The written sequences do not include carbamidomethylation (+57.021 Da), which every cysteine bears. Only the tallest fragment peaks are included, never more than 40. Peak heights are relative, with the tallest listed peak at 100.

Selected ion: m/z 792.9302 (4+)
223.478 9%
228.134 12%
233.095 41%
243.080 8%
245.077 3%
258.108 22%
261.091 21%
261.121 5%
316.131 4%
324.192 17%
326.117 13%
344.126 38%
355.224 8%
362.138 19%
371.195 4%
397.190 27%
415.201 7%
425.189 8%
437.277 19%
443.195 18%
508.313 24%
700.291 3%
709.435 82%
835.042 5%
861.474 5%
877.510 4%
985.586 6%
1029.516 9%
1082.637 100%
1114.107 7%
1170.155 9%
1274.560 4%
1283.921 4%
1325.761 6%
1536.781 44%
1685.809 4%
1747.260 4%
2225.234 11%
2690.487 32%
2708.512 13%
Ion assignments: 228.134 (int(VQ)), 233.095 (a2), 243.080 (b2-H2O), 245.077 (int(DE)), 258.108 (int(QE)), 261.091 (b2), 344.126 (b3-H2O), 355.224 (y6++), 362.138 (b3), 371.195 (int(QEL)), 443.195 (b4-H2O), 700.291 (b6-H2O), 709.435 (y6), 877.510 (y15++), 985.586 (y8), 1082.637 (y9), 1325.761 (y11), 2225.234 (y19), 2690.487 (y23-H2O), 2708.512 (y23)
Candidate sequences: {"EMTVQELIDEVKAQTKDKPYLPLNLPR": "probable, 90%"}
Backbone bonds with an ion: 9 of 26
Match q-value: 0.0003
Protein's organism: Nitrososphaera viennensis

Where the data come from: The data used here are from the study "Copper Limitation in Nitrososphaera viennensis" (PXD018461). Sample from Nitrososphaera viennensis EN76. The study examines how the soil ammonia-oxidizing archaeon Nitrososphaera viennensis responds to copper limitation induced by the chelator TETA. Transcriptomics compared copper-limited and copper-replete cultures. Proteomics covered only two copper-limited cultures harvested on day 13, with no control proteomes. Sample details: strain: EN76; material: cells; treatment: copper limitation (TETA chelator); time: 13 days; extract: TRIzol protein extract. Digested with trypsin. These spectra were measured on Q Exactive Plus. Peaks come from MaxQuant's processed lists, in which most multiply charged fragments are given as 1+.